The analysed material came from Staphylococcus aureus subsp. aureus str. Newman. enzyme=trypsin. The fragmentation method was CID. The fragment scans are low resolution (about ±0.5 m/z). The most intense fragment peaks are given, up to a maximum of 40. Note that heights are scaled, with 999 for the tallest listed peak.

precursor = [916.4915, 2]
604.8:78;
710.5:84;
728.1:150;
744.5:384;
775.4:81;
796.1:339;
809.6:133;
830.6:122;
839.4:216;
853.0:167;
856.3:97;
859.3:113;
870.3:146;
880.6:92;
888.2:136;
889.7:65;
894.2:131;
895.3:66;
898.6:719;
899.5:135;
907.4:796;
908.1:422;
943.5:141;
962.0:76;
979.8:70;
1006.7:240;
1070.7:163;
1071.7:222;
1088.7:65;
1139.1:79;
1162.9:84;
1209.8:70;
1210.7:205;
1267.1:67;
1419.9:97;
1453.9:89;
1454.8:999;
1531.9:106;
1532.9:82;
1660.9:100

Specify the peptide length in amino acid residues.
Residue count: 15.

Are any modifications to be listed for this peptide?
Yes. To report: a heavy SILAC label on K3 and a heavy SILAC label on K15.

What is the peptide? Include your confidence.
{"QLK[Label:13C(6)15N(2)]PFGFFDYNALQK[Label:13C(6)15N(2)]": "99%"}

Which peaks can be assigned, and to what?
y12: 1454.8
precursor-18^2+: 907.4
y6: 744.5
y13^2+: 796.1
y8: 1006.7
b9-17: 1071.7
y10: 1210.7
b9-18: 1070.7
y12^2+: 728.1
b7-17: 809.6
y7: 859.3
b13-18: 1531.9
b14-17: 1660.9
b12-17: 1419.9
b13^2+: 775.4
b9: 1088.7

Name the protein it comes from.
Capsular polysaccharide synthesis enzyme CapG (capG, A0A0H3K5M7), residues 259 to 273.

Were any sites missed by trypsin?
No.

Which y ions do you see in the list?
y6, y7, y8, y10, y12 and y13.

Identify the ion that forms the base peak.
The peak at m/z 1454.8 is assigned to y12, which represents the last 12 residues (PFGFFDYNALQK), charge 1+.